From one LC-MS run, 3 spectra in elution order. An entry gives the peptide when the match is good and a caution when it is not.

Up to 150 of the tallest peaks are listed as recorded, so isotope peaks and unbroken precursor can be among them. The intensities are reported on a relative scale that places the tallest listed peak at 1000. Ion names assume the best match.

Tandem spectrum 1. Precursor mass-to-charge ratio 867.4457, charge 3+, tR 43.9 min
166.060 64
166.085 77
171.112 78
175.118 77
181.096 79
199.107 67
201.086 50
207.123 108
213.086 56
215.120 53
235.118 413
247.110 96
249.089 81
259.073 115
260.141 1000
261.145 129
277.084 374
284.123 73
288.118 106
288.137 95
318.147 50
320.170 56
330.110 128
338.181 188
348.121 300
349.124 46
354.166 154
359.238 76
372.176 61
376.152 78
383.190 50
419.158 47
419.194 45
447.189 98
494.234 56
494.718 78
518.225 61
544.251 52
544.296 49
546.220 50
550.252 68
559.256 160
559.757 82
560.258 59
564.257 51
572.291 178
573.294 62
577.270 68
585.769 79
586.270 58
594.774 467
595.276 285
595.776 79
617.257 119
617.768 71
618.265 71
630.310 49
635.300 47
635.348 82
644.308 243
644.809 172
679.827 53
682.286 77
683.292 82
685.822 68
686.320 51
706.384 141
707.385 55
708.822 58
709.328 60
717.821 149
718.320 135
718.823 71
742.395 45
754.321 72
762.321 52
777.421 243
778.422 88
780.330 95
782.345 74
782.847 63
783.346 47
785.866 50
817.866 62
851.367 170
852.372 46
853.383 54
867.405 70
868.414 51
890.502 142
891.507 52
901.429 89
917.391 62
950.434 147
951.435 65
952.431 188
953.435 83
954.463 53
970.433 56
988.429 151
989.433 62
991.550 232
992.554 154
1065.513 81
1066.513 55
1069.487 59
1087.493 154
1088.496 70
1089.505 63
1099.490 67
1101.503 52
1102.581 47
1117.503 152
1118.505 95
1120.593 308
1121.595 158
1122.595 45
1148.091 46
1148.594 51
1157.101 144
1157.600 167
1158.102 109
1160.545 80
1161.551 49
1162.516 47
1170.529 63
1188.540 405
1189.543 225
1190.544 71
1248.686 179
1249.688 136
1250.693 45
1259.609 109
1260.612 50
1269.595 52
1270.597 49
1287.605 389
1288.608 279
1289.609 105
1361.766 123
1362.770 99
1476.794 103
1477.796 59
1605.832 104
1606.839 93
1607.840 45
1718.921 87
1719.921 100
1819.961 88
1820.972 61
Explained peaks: {"175.118": "y1", "359.238": "y3", "635.348": "y5", "706.384": "y6", "777.421": "y7", "890.502": "y8", "991.550": "y9", "1120.593": "y10", "1248.686": "y11", "1361.766": "y12", "1476.794": "y13", "1605.832": "y14", "1718.921": "y15", "1819.961": "y16", "1157.101": "y21^2", "288.137": "b2", "644.308": "b6", "1102.581": "y10-H2O", "1148.091": "y21-H2O^2", "260.141": "a2", "494.234": "internal PTASH", "595.276": "internal PTASHT", "261.145": "a2 iso1", "707.385": "y6 iso1", "778.422": "y7 iso1", "891.507": "y8 iso1", "992.554": "y9 iso1", "1121.595": "y10 iso1", "1122.595": "y10 iso2", "1148.594": "y21-H2O^2 iso1", "1157.600": "y21^2 iso1", "1158.102": "y21^2 iso2", "1249.688": "y11 iso1", "1250.693": "y11 iso2", "1362.770": "y12 iso1", "1477.796": "y13 iso1", "1606.839": "y14 iso1", "1607.840": "y14 iso2", "1719.921": "y15 iso1", "1820.972": "y16 iso1"}
Candidate peptides: {"[Carbamyl]-MIPTASHTLEDIKETLAAFEAIR": "fairly high, 85%"}
Modified residues: carbamylation on the N-terminus | Precursor error: -6.3 ppm | Bond coverage: 16 of 22 | Protein: 8-amino-7-oxononanoate synthase (Fjoh_2419, A5FH75) | Observed mass: 2599.315 Da

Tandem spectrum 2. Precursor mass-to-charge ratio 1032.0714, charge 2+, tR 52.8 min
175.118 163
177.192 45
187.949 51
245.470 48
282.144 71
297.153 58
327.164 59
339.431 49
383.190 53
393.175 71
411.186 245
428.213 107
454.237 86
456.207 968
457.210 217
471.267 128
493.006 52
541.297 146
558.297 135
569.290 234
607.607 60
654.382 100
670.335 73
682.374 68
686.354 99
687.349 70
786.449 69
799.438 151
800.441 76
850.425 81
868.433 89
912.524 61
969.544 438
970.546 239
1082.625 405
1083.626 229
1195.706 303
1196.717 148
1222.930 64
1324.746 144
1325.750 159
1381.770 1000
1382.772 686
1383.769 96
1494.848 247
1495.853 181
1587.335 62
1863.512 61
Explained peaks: {"175.118": "y1", "471.267": "y4", "558.297": "y5", "686.354": "y6", "799.438": "y7", "912.524": "y8", "969.544": "y9", "1082.625": "y10", "1195.706": "y11", "1324.746": "y12", "1381.770": "y13", "1494.848": "y14", "327.164": "b3", "456.207": "b4", "569.290": "b5", "682.374": "b6", "868.433": "b8", "454.237": "y4-NH3", "850.425": "b8-H2O", "428.213": "a4", "541.297": "a5", "654.382": "a6", "297.153": "internal PAQ", "457.210": "b4 iso1", "800.441": "y7 iso1", "970.546": "y9 iso1", "1083.626": "y10 iso1", "1196.717": "y11 iso1", "1325.750": "y12 iso1", "1382.772": "y13 iso1", "1383.769": "y13 iso2", "1495.853": "y14 iso1"}
Candidate peptides: {"SKE[Dehydrated]ELIGEIIGLLQSPAQR": "very low, 30%", "SKEE[Dehydrated]LIGEIIGLLQSPAQR": "very low, 25%", "S[Dehydrated]KEELIGEIIGLLQSPAQR": "very low, 20%"}
Observed mass: 2062.128 Da

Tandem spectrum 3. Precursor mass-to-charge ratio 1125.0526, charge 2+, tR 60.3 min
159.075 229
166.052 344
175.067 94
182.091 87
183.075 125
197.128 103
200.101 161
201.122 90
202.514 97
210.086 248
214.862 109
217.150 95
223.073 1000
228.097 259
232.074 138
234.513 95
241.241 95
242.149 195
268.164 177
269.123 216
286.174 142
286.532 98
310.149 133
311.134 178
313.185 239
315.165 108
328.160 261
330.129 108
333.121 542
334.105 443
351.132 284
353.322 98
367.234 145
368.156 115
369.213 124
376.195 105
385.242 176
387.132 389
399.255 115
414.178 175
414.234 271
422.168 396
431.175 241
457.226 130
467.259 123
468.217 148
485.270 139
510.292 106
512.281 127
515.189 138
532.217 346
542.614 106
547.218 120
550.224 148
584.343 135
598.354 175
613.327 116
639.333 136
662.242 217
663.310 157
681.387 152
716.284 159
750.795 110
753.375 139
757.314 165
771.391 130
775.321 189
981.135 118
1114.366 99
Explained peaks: {"166.052": "y1", "223.073": "y2", "351.132": "y3", "422.168": "y4", "550.224": "y5", "663.310": "y6", "232.074": "b2", "333.121": "b3", "547.218": "b5", "662.242": "b6", "775.321": "b7", "159.075": "y2-CH4SO", "334.105": "y3-NH3", "771.391": "y8-CH4SO", "414.178": "b4-H2O", "757.314": "b7-H2O", "268.164": "internal ITA-H2O", "286.174": "internal ITA", "313.185": "internal AIQ", "315.165": "internal NTV", "328.160": "internal QAQ", "330.129": "internal VDD", "385.242": "internal VITA", "399.255": "internal ITAI", "414.234": "internal NTVV", "431.175": "internal TVDD", "457.226": "internal DDII"}
Candidate peptides: {"GC[Propionamide]TVDDIINTVVITAIQAQGM[Oxidation]": "medium, 70%"}
Observed mass: 2248.091 Da

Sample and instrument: Source species: Flavobacterium johnsoniae UW101. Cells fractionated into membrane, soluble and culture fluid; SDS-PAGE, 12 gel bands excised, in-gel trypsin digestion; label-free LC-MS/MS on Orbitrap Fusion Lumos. The sample: strain: UW101; material: soluble fraction; extract: SDS-PAGE gel bands, trypsin digest. Proteins were cut into peptides with trypsin. Instrument = Orbitrap Fusion Lumos.